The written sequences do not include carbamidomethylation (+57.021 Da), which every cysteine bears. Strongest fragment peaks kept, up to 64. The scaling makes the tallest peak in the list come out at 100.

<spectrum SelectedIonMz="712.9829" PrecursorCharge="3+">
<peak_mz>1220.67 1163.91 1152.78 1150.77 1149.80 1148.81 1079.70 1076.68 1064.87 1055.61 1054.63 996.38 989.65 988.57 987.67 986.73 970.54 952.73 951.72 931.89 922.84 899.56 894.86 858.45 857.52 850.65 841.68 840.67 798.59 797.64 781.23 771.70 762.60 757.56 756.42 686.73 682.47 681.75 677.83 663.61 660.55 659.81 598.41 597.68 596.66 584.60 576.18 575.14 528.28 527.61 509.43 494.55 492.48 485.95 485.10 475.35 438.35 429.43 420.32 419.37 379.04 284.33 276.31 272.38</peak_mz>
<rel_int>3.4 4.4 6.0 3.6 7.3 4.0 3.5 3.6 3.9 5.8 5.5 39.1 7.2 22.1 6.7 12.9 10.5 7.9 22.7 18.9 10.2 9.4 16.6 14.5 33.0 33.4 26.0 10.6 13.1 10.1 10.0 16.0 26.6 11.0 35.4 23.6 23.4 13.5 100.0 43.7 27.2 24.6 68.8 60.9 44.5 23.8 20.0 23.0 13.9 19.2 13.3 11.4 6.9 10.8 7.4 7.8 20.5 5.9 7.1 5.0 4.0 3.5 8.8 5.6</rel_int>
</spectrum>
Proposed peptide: KEWEGPATSYMTCSAYQK
Confidence in the match: 0.99
Also possible: none
PTMs: only the fixed ones; Monoisotopic mass: 2135.9292 Da; Mass error: -1.1 ppm; Intensity explained: 33%; Protein match: SH3 and PX domain-containing protein 2A (SH3PXD2A, Q5TCZ1); Protein positions: 836-853; Species: Homo sapiens; Observed mass: 2135.927 Da
Peak labels: 438.35 is y3, 509.43 is y4, 756.42 is y6, 857.52 is y7, 429.43 is y7++, 988.57 is y8, 798.59 is b7, 899.56 is b8, 771.70 is b13++, 850.65 is b15++, 996.38 is b17++, 420.32 is y3-H2O, 970.54 is y8-H2O, 1220.67 is y10-H2O, 682.47 is b12-H2O++, 762.60 is b13-H2O++, 841.68 is b15-H2O++, 757.56 is y6 13C, 858.45 is y7 13C, 989.65 is y8 13C

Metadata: Derived from Homo sapiens. Digestion of the proteins employed trypsin. Run on LTQ Orbitrap Velos. Expect fragment mass errors of up to 0.5 m/z.